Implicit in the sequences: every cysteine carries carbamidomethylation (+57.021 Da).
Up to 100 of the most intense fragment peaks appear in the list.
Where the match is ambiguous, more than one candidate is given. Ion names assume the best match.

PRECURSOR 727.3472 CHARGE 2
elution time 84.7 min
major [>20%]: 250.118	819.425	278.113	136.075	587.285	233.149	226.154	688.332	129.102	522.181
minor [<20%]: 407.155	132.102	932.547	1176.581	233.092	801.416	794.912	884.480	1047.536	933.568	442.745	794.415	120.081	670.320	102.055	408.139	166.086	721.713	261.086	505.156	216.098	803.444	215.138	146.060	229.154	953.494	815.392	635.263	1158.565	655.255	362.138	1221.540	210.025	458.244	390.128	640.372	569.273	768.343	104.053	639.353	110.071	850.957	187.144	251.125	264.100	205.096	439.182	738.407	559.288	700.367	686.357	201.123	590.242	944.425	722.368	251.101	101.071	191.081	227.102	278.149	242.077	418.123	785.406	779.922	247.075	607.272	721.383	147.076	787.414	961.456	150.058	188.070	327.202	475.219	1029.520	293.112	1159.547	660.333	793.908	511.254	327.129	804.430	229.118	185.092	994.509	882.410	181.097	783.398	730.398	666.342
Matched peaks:
250.12 a2
819.43 y7
278.11 b2
136.08 Imm-Y
587.29 int(PKTME)
233.15 y2
226.15 int(PK)
688.33 int(PKTMET)
522.18 b4
407.16 b3
132.10 y1
1176.58 y10
801.42 y7-H2O
1047.54 y9
670.32 y11++
102.06 Imm-E
408.14 int(YED)
261.09 b2-NH3
505.16 b4-NH3
215.14 y2-H2O
635.26 b5
1158.57 y10-H2O
362.14 int(TME)
1221.54 b10
458.24 y8-NH3++
390.13 b3-NH3
104.05 Imm-M
201.12 int(DL-CO)
944.43 b8-NH3
722.37 y6
607.27 a5
961.46 b8
327.20 int(PKT)
475.22 y4-H2O
1029.52 y9-H2O
293.11 int(YE)
1159.55 y10-NH3
229.12 int(DL)
Proposed peptides:
1. NYEDLPKTMETL (0.99)
PTMs: none; Calculated mass: 1452.6806 Da; Matched intensity: 61%; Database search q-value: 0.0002; Neutral mass: 1452.680 Da

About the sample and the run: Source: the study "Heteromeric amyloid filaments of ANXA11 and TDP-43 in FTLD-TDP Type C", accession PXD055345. This sample is of Homo sapiens origin. Experimental condition: material: prefrontal cortex, sarkosyl-insoluble filament extract; clinical group: FTLD-TDP type C; extract: sarkosyl-insoluble, chymotrypsin digest; fraction: 2. Cleaved with chymotrypsin. Instrument = Q Exactive Plus; fragmentation = HCD.